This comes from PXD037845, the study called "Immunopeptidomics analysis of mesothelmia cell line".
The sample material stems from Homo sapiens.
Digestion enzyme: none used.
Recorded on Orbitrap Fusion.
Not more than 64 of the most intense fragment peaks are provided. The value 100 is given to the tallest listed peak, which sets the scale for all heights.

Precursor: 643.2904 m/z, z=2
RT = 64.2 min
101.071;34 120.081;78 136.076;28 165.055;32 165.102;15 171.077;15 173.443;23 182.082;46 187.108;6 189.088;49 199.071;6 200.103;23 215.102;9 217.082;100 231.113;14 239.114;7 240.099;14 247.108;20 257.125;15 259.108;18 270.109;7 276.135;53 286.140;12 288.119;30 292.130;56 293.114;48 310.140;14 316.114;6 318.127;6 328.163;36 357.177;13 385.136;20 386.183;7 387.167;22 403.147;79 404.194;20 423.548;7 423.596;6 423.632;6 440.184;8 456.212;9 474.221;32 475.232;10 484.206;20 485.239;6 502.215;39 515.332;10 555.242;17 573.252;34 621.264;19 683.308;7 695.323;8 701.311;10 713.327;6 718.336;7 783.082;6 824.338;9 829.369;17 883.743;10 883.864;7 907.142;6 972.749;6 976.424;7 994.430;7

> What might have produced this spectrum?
{"SEADVAQQFQY": "confident, 99%"}

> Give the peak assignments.
ion	m/z
immonium Q	101.071
immonium F	120.081
immonium Y	136.076
y1	182.082
internal-DV-CO	187.108
a2	189.088
b2-H2O	199.071
internal-AQ	200.103
internal-DV	215.102
b2	217.082
internal-QQ	257.125
b3-H2O	270.109
internal-QF	276.135
internal-ADV	286.140
b3	288.119
y2-H2O	292.130
y2-NH3	293.114
y2	310.140
internal-EAD	316.114
internal-AQQ	328.163
internal-ADVA	357.177
b4-H2O	385.136
b4	403.147
internal-QQF	404.194
y3-NH3	440.184
a5	474.221
internal-AQQF	475.232
b5-H2O	484.206
b5	502.215
b6-H2O	555.242
b6	573.252
b7	701.311
y5	713.327
b8	829.369

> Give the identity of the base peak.
That's b2 at m/z 217.082, in other words the first 2 residues (SE), charge 1+.

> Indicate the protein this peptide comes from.
Gamma-tubulin complex component 3 (TUBGCP3, Q96CW5), residues 24 to 34.

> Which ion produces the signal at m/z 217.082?
The peak at m/z 217.082 is assigned to b2, which represents the first 2 residues (SE), charge 1+.